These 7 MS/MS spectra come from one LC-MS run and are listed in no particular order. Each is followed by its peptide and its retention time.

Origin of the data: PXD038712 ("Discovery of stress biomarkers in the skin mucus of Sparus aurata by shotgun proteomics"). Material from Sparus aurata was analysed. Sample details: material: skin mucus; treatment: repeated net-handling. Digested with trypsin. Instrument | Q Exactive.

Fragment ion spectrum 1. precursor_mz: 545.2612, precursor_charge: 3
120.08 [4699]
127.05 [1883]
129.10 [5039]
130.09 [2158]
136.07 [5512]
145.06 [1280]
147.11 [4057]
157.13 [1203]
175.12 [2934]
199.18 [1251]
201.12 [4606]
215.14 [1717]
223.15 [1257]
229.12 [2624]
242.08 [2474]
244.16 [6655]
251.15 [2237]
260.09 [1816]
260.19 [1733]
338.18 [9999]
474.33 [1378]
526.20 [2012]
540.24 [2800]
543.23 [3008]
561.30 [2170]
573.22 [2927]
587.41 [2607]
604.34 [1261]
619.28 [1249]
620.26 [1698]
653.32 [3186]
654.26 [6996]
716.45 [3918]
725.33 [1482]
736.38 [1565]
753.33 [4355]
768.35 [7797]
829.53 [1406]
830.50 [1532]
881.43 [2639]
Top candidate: HLC[Carbamidomethyl]DQVIDISDYR
Conf.: near certain
Fragment annotation: 136.07 immonium Y, 175.12 y1, 201.12 int. IS, 223.15 a2, 229.12 int. ID, 251.15 b2, 338.18 y2, 526.20 b4, 540.24 y4, 653.32 y5, 654.26 b5, 725.33 a6, 753.33 b6, 768.35 y6, 881.43 y7
RT (min): 91.4

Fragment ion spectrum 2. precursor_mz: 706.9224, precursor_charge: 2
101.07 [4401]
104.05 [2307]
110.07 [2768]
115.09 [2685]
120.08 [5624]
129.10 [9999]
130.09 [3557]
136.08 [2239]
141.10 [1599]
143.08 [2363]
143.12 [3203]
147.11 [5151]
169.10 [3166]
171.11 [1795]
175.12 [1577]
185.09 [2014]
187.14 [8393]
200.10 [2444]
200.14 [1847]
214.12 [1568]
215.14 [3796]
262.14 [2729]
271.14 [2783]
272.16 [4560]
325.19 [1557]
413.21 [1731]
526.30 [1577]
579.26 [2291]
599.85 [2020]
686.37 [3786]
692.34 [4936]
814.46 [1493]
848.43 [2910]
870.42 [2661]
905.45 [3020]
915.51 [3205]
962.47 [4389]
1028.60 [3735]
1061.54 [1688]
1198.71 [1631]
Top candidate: TLGILTKPDLVDK
Conf.: near certain
Fragment annotation: 129.10 y1-H2O, 130.09 y1-NH3, 147.11 y1, 187.14 a2, 215.14 b2, 262.14 y2, 272.16 b3, 599.85 y11^2+, 686.37 y6, 814.46 y7, 915.51 y8, 1028.60 y9, 1198.71 y11
RT (min): 88.0

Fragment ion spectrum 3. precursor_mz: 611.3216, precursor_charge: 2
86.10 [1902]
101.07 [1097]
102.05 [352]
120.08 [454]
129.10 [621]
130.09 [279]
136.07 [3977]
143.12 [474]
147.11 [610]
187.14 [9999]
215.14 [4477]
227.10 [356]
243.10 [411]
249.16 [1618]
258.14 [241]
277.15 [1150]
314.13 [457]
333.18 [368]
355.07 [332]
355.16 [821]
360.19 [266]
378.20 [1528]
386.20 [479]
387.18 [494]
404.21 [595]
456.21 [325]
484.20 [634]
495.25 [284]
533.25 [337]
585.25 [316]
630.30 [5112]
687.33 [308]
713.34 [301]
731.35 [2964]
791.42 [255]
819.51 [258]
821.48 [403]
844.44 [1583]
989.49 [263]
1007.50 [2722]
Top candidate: TLYLTPEQEK
Conf.: near certain
Fragment annotation: 86.10 immonium L/I, 101.07 immonium Q, 102.05 immonium E, 129.10 y1-H2O, 130.09 y1-NH3, 136.07 immonium Y, 147.11 y1, 187.14 a2, 215.14 b2, 227.10 int. PE, 249.16 int. LY-CO, 258.14 y2-H2O, 277.15 int. LY, 355.16 int. PEQ, 360.19 b3-H2O, 378.20 b3, 386.20 y3-H2O, 387.18 y3-NH3, 404.21 y3, 456.21 int. TPEQ, 484.20 int. PEQE, 495.25 y8-H2O^2+, 533.25 y4, 630.30 y5, 713.34 y6-H2O, 731.35 y6, 844.44 y7, 989.49 y8-H2O, 1007.50 y8
RT (min): 52.8

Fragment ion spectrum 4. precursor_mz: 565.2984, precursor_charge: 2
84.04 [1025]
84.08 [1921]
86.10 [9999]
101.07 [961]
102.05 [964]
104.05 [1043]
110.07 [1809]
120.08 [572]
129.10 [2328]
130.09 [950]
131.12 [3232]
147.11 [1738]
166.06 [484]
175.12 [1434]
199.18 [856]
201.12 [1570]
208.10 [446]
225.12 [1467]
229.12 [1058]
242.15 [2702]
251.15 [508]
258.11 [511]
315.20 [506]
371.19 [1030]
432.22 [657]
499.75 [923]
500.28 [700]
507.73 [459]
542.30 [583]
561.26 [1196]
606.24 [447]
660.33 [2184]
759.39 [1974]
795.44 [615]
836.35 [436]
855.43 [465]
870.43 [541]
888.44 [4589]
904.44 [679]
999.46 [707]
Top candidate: LQEVVEQER
Conf.: near certain
Fragment annotation: 84.04 immonium E-H2O, 86.10 immonium L/I, 101.07 immonium Q, 102.05 immonium E, 175.12 y1, 201.12 int. EV-CO, 225.12 b2-NH3, 229.12 int. EV, 242.15 b2, 258.11 int. QE, 371.19 b3, 432.22 y3, 499.75 y8-H2O^2+, 561.26 y4, 660.33 y5, 759.39 y6, 870.43 y7-H2O, 888.44 y7, 999.46 y8-NH3
RT (min): 27.3

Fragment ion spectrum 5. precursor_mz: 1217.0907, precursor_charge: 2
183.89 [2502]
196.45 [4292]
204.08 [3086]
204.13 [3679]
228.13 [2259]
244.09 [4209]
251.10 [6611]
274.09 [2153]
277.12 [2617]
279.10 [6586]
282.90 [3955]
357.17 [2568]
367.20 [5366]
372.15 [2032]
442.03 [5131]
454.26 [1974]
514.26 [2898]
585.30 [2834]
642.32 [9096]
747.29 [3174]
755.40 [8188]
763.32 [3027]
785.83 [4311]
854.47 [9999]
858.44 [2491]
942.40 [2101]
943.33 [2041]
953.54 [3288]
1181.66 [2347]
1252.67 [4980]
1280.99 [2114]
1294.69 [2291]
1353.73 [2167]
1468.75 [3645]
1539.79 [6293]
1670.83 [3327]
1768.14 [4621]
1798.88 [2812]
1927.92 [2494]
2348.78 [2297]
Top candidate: DYLNEGAMADTADLVVLGAFYGK
Conf.: near certain
Fragment annotation: 204.13 y2, 228.13 int. LN, 244.09 int. NE, 251.10 a2, 279.10 b2, 357.17 int. LNE, 367.20 y3, 372.15 int. NEGA, 514.26 y4, 585.30 y5, 642.32 y6, 755.40 y7, 763.32 b7, 854.47 y8, 953.54 y9, 1181.66 y11, 1252.67 y12, 1353.73 y13, 1468.75 y14, 1539.79 y15, 1670.83 y16, 1798.88 y18, 1927.92 y19
RT (min): 150.8

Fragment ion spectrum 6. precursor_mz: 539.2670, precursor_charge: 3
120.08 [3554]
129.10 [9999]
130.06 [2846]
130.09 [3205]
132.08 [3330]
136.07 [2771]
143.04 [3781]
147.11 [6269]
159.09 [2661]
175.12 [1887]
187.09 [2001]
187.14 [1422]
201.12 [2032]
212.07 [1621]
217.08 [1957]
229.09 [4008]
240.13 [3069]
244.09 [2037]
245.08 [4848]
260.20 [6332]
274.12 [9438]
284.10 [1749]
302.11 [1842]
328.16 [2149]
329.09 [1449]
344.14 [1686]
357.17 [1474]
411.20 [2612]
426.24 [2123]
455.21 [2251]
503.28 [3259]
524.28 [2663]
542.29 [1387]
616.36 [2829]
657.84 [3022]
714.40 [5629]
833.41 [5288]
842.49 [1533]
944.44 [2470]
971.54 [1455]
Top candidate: DWDEVEKPLEDLK
Conf.: near certain
Fragment annotation: 129.10 y1-H2O, 130.09 y1-NH3, 147.11 y1, 159.09 immonium W, 260.20 y2, 274.12 a2, 284.10 b2-H2O, 302.11 b2, 344.14 int. DEV, 455.21 int. PLED, 657.84 y11^2+, 714.40 y6, 842.49 y7, 971.54 y8
Probable second peptide in the scan: NNVTLLQGC[Carbamidomethyl]IDQLK, 3+, precursor 539.29. Ions: 229.09 b2, 328.16 b3, 503.28 y4, 542.29 b5, 616.36 y5, 833.41 y7
RT (min): 108.8

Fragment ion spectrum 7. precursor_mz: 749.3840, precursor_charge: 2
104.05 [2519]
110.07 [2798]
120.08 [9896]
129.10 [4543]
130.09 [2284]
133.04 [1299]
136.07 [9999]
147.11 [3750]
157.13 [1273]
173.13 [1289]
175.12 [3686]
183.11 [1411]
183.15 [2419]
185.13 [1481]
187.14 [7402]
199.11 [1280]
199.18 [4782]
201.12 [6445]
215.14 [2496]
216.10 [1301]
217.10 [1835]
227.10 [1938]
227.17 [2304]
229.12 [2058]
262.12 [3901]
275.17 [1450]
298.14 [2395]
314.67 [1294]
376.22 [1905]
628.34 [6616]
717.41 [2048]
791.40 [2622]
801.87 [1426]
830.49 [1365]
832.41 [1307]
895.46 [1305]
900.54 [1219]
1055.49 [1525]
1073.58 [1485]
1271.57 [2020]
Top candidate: FNYNEIDLLSAAK
Conf.: near certain
Fragment annotation: 120.08 immonium F, 129.10 y1-H2O, 130.09 y1-NH3, 136.07 immonium Y, 147.11 y1, 201.12 y2-NH3, 262.12 b2, 376.22 y4, 717.41 y7, 830.49 y8, 1073.58 y10
RT (min): 121.8